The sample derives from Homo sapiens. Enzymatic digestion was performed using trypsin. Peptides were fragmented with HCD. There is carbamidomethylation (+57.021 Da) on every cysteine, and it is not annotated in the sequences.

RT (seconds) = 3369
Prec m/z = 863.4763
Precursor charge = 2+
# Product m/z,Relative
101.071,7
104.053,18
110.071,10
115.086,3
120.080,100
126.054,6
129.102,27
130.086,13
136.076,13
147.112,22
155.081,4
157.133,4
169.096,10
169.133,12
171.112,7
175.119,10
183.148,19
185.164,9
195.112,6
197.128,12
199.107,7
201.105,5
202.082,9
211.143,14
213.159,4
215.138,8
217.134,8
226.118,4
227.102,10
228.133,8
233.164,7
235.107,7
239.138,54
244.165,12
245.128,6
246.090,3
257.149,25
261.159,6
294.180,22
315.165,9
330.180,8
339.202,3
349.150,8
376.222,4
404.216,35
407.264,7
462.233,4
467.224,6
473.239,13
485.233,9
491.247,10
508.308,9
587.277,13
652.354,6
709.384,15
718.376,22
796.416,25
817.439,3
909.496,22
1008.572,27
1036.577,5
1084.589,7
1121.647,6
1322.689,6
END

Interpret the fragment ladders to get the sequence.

In neutral form, the 2+ precursor at m/z 863.4763 has a mass of 1724.938 Da.

In the y series, reading runs from the C-terminus and begins at water plus a proton (19.018):
y1 147.112: +128.094 = K
y2 294.180: +147.068 = F
y3 407.264: +113.084 = L/I
y4 508.308: +101.044 = T
y6 652.354: +144.046 = a gap, perhaps G + S
y7 709.384: +57.030 = G
y8 796.416: +87.032 = S
y9 909.496: +113.080 = L/I
y10 1008.572: +99.076 = V
y11 1121.647: +113.075 = L/I
Intact peptide (MH+) less the final y ion: 604.30 = a gap that this step does not resolve

b series, read from the N-terminus, beginning at a proton (1.007):
b2 257.149: +256.142 = a gap, perhaps K + Q
b3 404.216: +147.067 = F
b4 491.247: +87.031 = S
b6 718.376: +227.129 = a gap, perhaps A + R, or L/I + N, or Q + V
b7 817.439: +99.063 = V

Between the cleavages of b 491.247 and y 1121.647, by the precursor mass: 114.06 = N

These steps get as far as {256.142}FSNLVLSG{144.046}TLFK, leaving the gaps open. L = Leu or Ile.

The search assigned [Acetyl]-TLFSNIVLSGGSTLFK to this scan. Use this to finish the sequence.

[Acetyl]-TL weighs 256.142, for the gap of 256.142.
GS weighs 144.053, for the gap of 144.046.
Peptide mass: 1724.935 Da (calculated).

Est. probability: 0.99
Labelled peaks: 120.08 (imm(F)) | 129.10 (y1-H2O) | 130.09 (y1-NH3) | 147.11 (y1) | 185.16 (IV-CO internal) | 197.13 (TL-H2O internal) | 202.08 (SN internal) | 213.16 (IV internal) | 215.14 (TL internal) | 228.13 (NI internal) | 233.16 (LF-CO internal) | 235.11 (FS internal) | 239.14 (b2-H2O) | 257.15 (b2) | 261.16 (LF internal) | 294.18 (y2) | 315.17 (SNI internal) | 349.15 (FSN internal) | 376.22 (a3) | 404.22 (b3) | 407.26 (y3) | 462.23 (LFSN internal) | 473.24 (b4-H2O) | 491.25 (b4) | 508.31 (y4) | 587.28 (b5-H2O) | 652.35 (y6) | 709.38 (y7) | 718.38 (b6) | 796.42 (y8) | 817.44 (b7) | 909.50 (y9) | 1008.57 (y10) | 1121.65 (y11)